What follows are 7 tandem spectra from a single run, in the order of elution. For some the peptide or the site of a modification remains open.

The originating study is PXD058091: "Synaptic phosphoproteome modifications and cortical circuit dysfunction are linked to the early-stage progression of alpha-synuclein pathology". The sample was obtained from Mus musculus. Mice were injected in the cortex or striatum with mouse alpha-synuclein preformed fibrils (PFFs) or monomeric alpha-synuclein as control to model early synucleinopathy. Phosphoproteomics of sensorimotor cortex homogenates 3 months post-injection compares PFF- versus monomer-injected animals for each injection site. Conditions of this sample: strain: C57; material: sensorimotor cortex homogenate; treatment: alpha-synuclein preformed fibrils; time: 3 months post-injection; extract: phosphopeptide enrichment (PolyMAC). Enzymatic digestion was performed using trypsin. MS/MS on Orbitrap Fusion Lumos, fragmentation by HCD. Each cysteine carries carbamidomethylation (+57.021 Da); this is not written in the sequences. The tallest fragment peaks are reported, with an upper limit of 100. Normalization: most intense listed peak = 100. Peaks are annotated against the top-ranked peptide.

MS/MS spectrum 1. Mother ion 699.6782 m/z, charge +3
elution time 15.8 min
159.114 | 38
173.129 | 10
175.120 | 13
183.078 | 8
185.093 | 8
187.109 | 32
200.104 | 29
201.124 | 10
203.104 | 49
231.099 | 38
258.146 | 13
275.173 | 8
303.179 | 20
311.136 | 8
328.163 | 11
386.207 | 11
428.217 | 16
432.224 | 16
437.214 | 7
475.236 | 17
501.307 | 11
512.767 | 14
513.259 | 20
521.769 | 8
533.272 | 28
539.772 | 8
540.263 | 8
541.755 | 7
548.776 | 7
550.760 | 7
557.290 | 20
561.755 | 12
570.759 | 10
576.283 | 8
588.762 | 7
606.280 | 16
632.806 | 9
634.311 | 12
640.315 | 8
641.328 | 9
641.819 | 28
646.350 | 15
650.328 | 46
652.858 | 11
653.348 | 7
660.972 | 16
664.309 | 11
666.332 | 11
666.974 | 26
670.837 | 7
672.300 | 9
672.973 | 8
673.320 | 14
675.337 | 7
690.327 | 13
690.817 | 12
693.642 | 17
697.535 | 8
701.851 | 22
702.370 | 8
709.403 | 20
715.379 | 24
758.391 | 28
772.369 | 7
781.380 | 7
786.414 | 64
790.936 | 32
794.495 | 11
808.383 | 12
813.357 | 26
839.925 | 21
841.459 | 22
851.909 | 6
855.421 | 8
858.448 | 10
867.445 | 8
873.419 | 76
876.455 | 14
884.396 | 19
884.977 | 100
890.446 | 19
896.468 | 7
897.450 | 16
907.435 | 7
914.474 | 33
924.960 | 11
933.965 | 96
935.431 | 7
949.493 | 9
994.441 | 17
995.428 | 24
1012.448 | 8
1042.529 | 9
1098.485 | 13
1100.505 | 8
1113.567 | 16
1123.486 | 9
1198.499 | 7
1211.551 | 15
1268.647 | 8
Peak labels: y4 at 501.307 | y10^2 at 666.332 | y11^2 +A at 701.851 | y12^2 +L at 758.391 | y13^2 +Y at 839.925 | y14^2 +T at 890.446 | y15^2 +S at 933.965 | b2 +TE at 231.099 | y2-18 at 258.146 | y11-98^2 at 652.858 | y12-98^2 at 709.403 | y13-98^2 at 790.936 | y14-98^2 at 841.459 | y15-98^2 at 884.977 | y15-18^2 at 924.960 | y16-98^2 at 949.493 | a2 at 203.104
Proposed peptides:
1) TESTYLAEIHRQS[+79.9663]PKEK	very strong, 99%
Modified residues: phosphorylation on S13 | Bonds covered: 7 of 16 | Protein match: Protein Aster-B (Gramd1b, Q80TI0) | Measured neutral mass: 2096.013 Da | Order taken from the database: T1-E2, E8-S13, P14-K17

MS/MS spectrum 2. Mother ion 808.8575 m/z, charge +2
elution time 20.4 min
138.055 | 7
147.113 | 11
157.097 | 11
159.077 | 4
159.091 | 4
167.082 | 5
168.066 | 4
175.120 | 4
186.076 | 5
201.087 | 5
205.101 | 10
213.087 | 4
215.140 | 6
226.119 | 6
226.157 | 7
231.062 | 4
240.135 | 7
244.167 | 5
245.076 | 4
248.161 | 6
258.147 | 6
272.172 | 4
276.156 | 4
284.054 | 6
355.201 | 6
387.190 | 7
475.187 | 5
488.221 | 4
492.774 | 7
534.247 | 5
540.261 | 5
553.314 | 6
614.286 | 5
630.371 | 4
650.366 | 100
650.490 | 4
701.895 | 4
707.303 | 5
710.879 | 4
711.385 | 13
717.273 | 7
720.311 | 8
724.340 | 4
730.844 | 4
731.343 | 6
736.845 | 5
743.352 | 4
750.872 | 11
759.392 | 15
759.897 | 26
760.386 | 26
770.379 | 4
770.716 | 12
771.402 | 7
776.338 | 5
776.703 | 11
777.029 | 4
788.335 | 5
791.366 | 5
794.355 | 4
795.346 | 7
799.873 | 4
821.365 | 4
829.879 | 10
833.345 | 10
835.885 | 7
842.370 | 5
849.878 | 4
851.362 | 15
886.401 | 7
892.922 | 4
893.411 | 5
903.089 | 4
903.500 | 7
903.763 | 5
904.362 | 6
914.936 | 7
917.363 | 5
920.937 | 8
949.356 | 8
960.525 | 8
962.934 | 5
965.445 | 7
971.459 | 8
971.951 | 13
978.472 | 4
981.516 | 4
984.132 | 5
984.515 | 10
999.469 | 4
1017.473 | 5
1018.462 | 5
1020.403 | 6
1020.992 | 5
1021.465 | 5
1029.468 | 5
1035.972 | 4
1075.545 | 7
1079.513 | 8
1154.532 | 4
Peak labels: y1 +R at 175.120 | y2 +P at 272.172 | y5 +PPS at 553.314 | y6 +P at 650.366 | y9 +PGV at 903.500 | y10 +G at 960.525 | y11 +D at 1075.545 | y15-98^2 at 731.343
Proposed peptides:
1) GSST[+79.9663]EDGPGVPPPSPR	weak, 50%
2) GSS[+79.9663]TEDGPGVPPPSPR	very weak, 35%
3) GS[+79.9663]STEDGPGVPPPSPR	very weak, 15%
Protein match: SH3 and multiple ankyrin repeat domains protein 1 (Shank1, D3YZU1) | Measured neutral mass: 1615.700 Da

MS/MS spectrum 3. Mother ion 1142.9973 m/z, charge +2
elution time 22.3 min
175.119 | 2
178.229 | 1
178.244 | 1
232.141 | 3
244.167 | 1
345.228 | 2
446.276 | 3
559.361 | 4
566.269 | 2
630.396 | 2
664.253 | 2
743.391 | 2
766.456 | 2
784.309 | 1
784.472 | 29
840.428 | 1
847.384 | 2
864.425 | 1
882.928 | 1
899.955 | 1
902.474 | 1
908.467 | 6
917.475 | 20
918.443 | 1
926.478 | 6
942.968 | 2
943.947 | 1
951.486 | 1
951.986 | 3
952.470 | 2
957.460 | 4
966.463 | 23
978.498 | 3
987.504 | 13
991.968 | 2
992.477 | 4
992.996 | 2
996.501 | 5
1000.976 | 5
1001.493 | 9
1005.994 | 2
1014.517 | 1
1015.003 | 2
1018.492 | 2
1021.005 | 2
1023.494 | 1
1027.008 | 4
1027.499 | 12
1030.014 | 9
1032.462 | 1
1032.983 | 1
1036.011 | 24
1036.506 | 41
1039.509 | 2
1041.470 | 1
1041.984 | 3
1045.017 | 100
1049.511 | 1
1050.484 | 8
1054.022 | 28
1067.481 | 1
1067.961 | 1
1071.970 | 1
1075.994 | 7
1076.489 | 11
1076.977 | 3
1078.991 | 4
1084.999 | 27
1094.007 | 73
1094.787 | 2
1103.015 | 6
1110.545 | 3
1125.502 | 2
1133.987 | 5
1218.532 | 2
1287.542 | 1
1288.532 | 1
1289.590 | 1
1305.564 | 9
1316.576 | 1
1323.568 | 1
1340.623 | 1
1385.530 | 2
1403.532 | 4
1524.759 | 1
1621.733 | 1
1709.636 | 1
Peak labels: y1 +R at 175.119 | y2 +G at 232.141 | y3 +L at 345.228 | y4 +T at 446.276 | y5 +L at 559.361 | y6 +A at 630.396 | y8 +PG at 784.472 | y9 +S[+79.9663] at 951.486 | y13 at 1340.623 | y16 +GSH at 1621.733 | y19^2 +PGR at 966.463 | b6 at 664.253 | y8-18 at 766.456 | y17-98^2 at 840.428 | y19-98^2 at 917.475 | y19-18^2 at 957.460 | y20-98^2 at 1000.976 | y20-17^2 at 1041.470 | y21-98^2 at 1036.506 | y21-18^2 at 1076.489 | y21-17^2 at 1076.977 | b6-98 at 566.269 | b9-98 at 847.384 | b14-98 at 1403.532 | b17-17 at 1709.636 | parent-98^2 at 1094.007 | parent-18^2 at 1133.987
Proposed peptides:
1) DAS[+79.9663]PGRGSHSQSSS[+79.9663]PGALTLGR	strong, 90%
Modified residues: phosphorylation on S3 and phosphorylation on S14 | Bonds covered: 11 of 21 | Protein match: Synapsin-1 (Syn1, O88935) | Measured neutral mass: 2283.980 Da | Order taken from the database: D1-S3, P4-R6, G7-H9, S10-S13, P15-G16

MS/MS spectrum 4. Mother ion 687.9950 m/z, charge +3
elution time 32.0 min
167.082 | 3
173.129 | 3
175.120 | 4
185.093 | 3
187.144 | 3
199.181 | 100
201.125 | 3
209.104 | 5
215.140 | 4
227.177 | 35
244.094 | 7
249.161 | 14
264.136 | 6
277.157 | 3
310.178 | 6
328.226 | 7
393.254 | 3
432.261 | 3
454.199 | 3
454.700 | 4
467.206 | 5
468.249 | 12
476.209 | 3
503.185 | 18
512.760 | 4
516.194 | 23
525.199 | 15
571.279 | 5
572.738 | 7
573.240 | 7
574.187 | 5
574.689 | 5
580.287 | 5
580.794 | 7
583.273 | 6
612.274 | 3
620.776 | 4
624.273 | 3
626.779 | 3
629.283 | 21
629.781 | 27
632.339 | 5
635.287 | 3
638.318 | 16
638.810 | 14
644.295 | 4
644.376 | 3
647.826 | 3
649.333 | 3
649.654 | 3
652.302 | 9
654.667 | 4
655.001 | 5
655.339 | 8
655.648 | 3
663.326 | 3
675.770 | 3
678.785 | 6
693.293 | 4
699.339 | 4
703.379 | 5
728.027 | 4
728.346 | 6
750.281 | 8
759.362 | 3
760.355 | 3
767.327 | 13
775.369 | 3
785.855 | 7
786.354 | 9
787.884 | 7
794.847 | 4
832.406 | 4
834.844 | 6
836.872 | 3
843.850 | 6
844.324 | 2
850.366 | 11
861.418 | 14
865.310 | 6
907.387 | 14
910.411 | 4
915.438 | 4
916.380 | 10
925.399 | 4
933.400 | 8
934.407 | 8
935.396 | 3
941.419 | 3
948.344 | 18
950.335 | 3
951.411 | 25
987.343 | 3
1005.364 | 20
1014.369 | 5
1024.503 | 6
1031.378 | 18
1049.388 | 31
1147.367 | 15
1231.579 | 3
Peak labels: y1 +R at 175.120 | y4 +GSI at 432.261 | y6 +AE at 632.339 | y7 +A at 703.379 | y8 +E at 832.406 | b2 +SL at 201.125 | b9^2 at 468.249 | a2 at 173.129 | parent-98^3 at 655.339
Proposed peptides:
1) SLSVQHVPSS[+79.9663]QEAAEGSIR	very weak, 30%
2) SLS[+79.9663]VQHVPSSQEAAEGSIR	very weak, 30%
3) SLSVQHVPS[+79.9663]SQEAAEGSIR	very weak, 25%
4) S[+79.9663]LSVQHVPSSQEAAEGSIR	very weak, 5%
Protein match: Neuronal acetylcholine receptor subunit alpha-4 (Chrna4, O70174) | Measured neutral mass: 2060.963 Da

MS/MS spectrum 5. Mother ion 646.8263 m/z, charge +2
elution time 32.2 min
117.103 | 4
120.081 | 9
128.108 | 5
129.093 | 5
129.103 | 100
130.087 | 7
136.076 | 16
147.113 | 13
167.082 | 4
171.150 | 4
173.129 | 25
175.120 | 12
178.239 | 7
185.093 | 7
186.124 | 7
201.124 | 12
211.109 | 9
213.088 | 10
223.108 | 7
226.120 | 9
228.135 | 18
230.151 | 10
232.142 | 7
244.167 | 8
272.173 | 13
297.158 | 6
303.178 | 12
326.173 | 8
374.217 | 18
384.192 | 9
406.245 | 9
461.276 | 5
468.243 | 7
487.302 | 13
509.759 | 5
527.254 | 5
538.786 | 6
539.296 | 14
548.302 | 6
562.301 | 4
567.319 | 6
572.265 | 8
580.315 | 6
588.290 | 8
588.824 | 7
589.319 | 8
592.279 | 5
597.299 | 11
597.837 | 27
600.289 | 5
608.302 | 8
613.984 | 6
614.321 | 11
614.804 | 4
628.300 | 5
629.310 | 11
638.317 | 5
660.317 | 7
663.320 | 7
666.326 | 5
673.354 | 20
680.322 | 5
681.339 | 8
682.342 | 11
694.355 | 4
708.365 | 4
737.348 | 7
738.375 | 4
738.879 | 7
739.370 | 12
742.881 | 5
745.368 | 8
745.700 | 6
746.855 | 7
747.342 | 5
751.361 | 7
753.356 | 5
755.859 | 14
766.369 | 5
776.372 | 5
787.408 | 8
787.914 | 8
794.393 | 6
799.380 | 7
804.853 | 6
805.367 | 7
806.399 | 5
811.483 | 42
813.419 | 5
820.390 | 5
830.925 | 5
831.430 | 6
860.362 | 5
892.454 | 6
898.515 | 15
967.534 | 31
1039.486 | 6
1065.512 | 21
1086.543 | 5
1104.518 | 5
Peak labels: y1 +R at 175.120 | y2 +G at 232.142 | y3 +A at 303.178 | y4 +A at 374.217 | y5 +L at 487.302 | y8 +PNL at 811.483 | y8^2 at 406.245 | y9 +S at 898.515 | y10 +S[+79.9663] at 1065.512 | b2 +VQ at 228.135 | y10-98 at 967.534 | y11-98^2 at 548.302 | y11-18^2 at 588.290 | b2-17 at 211.109 | b3-98 at 297.158 | b4-98 at 384.192 | b7-98 at 708.365 | parent-98^2 at 597.837 | parent-17^2 at 638.317
Proposed peptides:
1) VQS[+79.9663]SPNLLAAGR	strong, 95%
Modified residues: phosphorylation on S3 | Bonds covered: 8 of 11 | Protein match: Sorbin and SH3 domain-containing protein 2 (Sorbs2, Q3UTJ2) | Measured neutral mass: 1291.638 Da | Order taken from the database: V1-Q2, P5-L7

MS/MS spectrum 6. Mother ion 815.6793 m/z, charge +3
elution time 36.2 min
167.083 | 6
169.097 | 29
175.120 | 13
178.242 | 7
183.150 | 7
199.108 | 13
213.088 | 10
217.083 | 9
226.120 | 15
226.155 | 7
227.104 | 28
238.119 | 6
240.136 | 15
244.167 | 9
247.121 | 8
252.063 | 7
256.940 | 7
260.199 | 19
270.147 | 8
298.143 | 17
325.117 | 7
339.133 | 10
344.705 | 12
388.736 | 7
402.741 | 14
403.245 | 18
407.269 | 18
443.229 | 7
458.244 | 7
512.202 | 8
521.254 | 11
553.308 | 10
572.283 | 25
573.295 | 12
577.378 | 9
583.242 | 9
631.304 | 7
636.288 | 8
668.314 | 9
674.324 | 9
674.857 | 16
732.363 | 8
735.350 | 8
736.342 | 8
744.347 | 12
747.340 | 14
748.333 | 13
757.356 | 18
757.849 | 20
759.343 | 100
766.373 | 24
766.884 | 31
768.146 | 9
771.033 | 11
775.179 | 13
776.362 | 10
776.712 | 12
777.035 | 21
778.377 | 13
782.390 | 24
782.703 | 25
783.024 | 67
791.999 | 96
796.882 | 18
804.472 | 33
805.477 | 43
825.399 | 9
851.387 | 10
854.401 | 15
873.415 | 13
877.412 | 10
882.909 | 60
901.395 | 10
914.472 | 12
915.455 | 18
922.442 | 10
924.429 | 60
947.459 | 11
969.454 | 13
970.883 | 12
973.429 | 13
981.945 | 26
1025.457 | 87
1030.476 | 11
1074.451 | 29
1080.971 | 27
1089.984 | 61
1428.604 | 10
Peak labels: y2 +LK at 260.199 | y3 +F at 407.269 | y5 +AV at 577.378 | y9^2 at 553.308 | y11^2 +QD at 674.857 | y12^2 +D at 732.363 | y13^2 +E at 796.882 | y14^2 +D at 854.401 | y15^2 +G at 882.909 | y16^2 +T[+79.9663] at 973.429 | y18^2 +SD at 1074.451 | y20^3 +PE at 791.999 | b2 +AP at 169.097 | b3 +E at 298.143 | y16-98^2 at 924.429 | y17-98^2 at 981.945 | y18-98^2 at 1025.457 | y19-98^2 at 1089.984 | b6-98 at 583.242 | b18-98^2 at 970.883 | a3 at 270.147 | parent-98^3 at 783.024
Proposed peptides:
1) APESDT[+79.9663]GDEDQDQERDAVFLK	very strong, 99%
Modified residues: phosphorylation on T6 | Bonds covered: 13 of 20 | Protein match: Erythrocyte membrane protein band 4.1 like 1 (Epb41l1, E9PV14) | Measured neutral mass: 2444.016 Da | Order taken from the database: S4-D5, Q11-D12, Q13-D16, A17-V18, L20-K21

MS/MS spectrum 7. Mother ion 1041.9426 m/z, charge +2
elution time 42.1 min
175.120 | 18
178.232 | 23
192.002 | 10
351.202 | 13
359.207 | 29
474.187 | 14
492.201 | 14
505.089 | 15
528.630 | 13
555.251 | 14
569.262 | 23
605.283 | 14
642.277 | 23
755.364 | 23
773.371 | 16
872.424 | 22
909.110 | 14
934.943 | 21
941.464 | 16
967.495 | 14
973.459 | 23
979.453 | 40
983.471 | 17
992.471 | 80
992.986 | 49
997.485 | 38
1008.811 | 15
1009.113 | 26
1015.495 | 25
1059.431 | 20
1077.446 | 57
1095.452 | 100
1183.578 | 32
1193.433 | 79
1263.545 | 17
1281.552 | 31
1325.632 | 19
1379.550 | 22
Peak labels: y1 +R at 175.120 | y3 +PS at 359.207 | y11 at 1193.433 | y13 +SV at 1379.550 | b5 at 492.201 | b6 +I at 605.283 | y11-98 at 1095.452 | y13-98 at 1281.552 | b5-18 at 474.187 | b8-18 at 773.371
Proposed peptides:
1) TSSESIVSVPASS[+79.9663]TSGS[+79.9663]PSR	very weak, 20%
2) TSSESIVSVPAS[+79.9663]STSGS[+79.9663]PSR	very weak, 20%
3) TSSESIVSVPASSTS[+79.9663]GS[+79.9663]PSR	very weak, 15%
4) TSSESIVSVPASST[+79.9663]SGS[+79.9663]PSR	very weak, 5%
5) something else	weak, 40%
Measured neutral mass: 2081.871 Da